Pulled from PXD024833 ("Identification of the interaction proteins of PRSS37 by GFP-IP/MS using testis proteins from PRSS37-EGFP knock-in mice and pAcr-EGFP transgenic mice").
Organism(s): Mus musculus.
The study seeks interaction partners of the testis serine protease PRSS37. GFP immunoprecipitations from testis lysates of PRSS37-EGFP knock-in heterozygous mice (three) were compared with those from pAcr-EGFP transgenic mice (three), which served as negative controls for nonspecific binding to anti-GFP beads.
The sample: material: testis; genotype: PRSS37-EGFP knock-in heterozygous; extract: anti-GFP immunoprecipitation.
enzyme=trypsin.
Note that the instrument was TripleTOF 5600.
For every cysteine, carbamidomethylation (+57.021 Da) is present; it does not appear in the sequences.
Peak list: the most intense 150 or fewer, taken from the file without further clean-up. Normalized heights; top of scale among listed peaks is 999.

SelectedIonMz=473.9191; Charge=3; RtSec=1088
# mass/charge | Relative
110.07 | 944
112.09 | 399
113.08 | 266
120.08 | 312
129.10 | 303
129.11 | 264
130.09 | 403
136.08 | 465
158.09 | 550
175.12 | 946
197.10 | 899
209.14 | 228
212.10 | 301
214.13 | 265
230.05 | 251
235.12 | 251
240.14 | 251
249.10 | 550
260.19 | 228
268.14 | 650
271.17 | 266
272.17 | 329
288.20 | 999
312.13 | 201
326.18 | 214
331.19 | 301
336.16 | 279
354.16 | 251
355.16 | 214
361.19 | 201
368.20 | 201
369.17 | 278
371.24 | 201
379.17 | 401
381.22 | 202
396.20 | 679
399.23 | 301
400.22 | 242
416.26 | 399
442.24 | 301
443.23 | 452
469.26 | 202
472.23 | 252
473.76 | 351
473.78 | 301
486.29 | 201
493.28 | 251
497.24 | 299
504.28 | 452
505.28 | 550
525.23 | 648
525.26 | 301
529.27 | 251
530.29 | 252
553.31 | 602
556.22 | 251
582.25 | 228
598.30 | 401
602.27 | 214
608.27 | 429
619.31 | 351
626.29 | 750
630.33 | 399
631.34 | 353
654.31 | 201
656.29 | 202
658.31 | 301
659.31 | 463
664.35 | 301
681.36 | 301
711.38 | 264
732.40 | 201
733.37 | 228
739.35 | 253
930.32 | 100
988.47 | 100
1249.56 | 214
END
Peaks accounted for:
y1	175.12
y2	288.20
y3	416.26
y4	553.31
b2	268.14
b3	396.20
b4	525.23
b5	626.29
b6	739.35
y1-17	158.09
y2-17	271.17
y3-17	399.23
y5-17	664.35
b3-17	379.17
b5-18	608.27
b6-18(2+)	361.19
a2	240.14
a3	368.20
a4	497.24
a6	711.38
H immonium	110.07
R immonium	129.11
First choice: (pyro)-QRQETIQHQLR
Conf.: confident
Could also be: -
Modified residues: cyclisation to pyroglutamate on the N-terminus
Molecular formula: C59H98N22O19
Error: -1.7 ppm
Matched intensity: 39%
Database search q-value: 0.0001
Protein: Intraflagellar transport protein 81 homolog (Ift81, O35594)
Species: Mus musculus
Order not shown by the fragments: Q1-R2